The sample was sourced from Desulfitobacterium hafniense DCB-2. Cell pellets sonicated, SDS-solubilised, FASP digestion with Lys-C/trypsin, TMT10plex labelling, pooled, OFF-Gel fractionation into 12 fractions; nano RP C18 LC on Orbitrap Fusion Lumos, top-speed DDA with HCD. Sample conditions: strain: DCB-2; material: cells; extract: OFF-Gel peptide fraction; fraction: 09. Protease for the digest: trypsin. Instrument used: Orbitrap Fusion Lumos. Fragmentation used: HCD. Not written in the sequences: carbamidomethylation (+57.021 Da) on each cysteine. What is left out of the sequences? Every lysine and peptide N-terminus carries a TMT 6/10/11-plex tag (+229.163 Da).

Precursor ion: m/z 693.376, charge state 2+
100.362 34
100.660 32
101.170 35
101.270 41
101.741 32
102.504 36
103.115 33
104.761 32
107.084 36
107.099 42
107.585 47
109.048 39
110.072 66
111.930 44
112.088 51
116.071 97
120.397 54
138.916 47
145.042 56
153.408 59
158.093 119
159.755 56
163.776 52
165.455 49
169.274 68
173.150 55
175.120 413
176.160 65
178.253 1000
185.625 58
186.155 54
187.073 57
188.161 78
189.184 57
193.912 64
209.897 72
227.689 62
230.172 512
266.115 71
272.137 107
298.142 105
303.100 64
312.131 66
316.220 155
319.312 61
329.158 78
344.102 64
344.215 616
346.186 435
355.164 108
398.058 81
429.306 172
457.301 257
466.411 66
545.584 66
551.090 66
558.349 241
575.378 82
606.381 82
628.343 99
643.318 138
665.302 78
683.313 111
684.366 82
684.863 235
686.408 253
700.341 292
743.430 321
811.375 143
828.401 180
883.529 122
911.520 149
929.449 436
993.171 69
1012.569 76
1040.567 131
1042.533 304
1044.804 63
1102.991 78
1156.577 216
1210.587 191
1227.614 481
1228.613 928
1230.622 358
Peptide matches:
* NLTQGPAEGNR | 99%
Modifications: only the fixed ones | Calculated mass: 1384.7262 Da | Matched intensity: 52% | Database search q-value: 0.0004 | Measured neutral mass: 1384.737 Da | Stretches of unproven order: P6-A7, G9-N10
Labelled peaks: [(175.12, "y(1)"), (346.19, "y(3)"), (643.32, "y(6)"), (700.34, "y(7)"), (828.40, "y(8)"), (929.45, "y(9)"), (1042.53, "y(10)"), (344.22, "b(1)"), (457.30, "b(2)"), (558.35, "b(3)"), (686.41, "b(4)"), (743.43, "b(5)"), (911.52, "b(7)"), (1040.57, "b(8)"), (158.09, "y(1)-NH3"), (272.14, "y(2)-NH3"), (329.16, "y(3)-NH3"), (683.31, "y(7)-NH3"), (811.38, "y(8)-NH3"), (316.22, "a(1)"), (429.31, "a(2)"), (883.53, "a(7)"), (1012.57, "a(8)"), (684.37, "precursor-H2O 2+"), (684.86, "precursor-NH3 2+"), (187.07, "internal-EG"), (298.14, "internal-PAE"), (355.16, "internal-GPAE"), (112.09, "imm R-NH3"), (230.17, "whole tag")]